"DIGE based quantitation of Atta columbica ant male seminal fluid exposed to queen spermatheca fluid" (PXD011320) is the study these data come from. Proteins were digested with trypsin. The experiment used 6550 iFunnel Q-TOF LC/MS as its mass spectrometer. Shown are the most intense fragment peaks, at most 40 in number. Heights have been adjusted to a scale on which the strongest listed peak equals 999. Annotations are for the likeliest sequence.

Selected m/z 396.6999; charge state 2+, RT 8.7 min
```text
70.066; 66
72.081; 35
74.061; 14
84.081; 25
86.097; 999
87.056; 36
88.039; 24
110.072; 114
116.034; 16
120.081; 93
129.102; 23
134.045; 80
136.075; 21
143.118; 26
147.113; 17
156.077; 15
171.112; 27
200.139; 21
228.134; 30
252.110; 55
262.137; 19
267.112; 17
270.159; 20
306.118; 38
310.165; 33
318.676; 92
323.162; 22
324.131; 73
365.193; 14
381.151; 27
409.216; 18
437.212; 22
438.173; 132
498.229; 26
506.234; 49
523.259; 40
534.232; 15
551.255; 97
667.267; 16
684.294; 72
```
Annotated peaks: immonium F (120.081); immonium P (70.066); immonium N (87.056); immonium K-NH3 (84.081); immonium D (88.039); y1-H2O (129.102); y6++ (323.162); y2 (262.137); y1 (147.113); immonium T (74.061)
Suggested sequence: FPNATDK, tentative